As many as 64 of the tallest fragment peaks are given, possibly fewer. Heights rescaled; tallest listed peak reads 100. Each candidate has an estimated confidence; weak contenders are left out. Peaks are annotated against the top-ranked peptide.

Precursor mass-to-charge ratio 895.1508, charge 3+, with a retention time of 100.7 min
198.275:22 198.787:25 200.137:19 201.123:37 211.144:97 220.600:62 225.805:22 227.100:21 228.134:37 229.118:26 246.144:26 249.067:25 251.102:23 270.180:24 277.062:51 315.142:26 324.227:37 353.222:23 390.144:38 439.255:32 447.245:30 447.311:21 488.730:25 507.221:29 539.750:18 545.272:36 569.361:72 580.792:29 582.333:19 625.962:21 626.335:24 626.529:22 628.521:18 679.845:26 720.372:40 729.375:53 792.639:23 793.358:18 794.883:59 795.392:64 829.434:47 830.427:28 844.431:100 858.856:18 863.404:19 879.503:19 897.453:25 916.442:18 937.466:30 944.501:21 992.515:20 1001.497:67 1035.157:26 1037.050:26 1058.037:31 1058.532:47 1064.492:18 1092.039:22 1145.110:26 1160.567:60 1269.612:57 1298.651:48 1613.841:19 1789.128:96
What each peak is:
* 246.144 = y2
* 569.361 = y5
* 488.730 = b8^2+
* 545.272 = b9^2+
* 1160.567 = b10
* 580.792 = b10^2+
* 679.845 = b12^2+
* 729.375 = b13^2+
* 844.431 = b15^2+
* 937.466 = b16^2+
* 1001.497 = b17^2+
* 1058.037 = b18^2+
* 228.134 = y2-18
* 229.118 = y2-17
* 720.372 = b13-18^2+
* 324.227 = internal IPL
* 1058.532 = b18^2+ 13C
Proposed sequence: ARQPHQEELAPTVMVWQIPLLNI - 90%
Modifications: none
Chemical formula: C122H195N33O33S
Precursor mass error: -0.4 ppm
Matched intensity: 34%
Bond coverage: 10 of 22
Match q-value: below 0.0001
Protein's organism: Homo sapiens
Neutral mass: 2682.431 Da

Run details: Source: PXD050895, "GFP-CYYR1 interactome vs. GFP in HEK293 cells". Taxonomy: Homo sapiens. Sample conditions: strain: HEK293; material: cell lysate; extract: GFP-Trap affinity pull-down. The protease here was trypsin. Spectra from Q Exactive HF-X, fragmentation method HCD.